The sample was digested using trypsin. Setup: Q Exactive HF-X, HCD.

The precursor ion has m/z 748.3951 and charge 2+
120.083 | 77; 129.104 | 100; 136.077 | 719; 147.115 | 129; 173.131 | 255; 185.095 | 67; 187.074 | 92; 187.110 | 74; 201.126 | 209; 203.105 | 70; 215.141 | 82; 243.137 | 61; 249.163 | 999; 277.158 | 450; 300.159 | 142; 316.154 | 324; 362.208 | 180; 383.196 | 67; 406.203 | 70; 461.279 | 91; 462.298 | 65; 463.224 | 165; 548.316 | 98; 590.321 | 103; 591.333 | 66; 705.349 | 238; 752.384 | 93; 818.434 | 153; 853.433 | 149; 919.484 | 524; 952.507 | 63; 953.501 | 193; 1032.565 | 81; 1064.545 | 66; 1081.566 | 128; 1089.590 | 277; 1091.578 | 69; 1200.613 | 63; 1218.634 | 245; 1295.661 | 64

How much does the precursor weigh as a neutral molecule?
(m/z − 1.00728) × 2 = 1494.776 Da.

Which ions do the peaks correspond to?
- 316.15: b_3
- 173.13: a_2
- 201.13: b_2
- 953.50: y_8
- 147.12: y_1
- 1081.57: y_9
- 129.10: y_1-H2O
- 120.08: Imm-F
- 1064.55: y_9-NH3
- 462.30: y_4
- 1295.66: y_11

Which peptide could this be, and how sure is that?
1. SLDVQSQFETTLK, almost certain
Looks chimeric with: YLEGITIDEVNTK, charge 2, m/z 747.90; its peaks: b_2 277.16, y_3 362.21, b_3 406.20, y_4 461.28, b_4 463.22, y_5 590.32, y_6 705.35, y_7 818.43, y_8 919.48, y_9 1032.57, y_10 1089.59, y_11 1218.63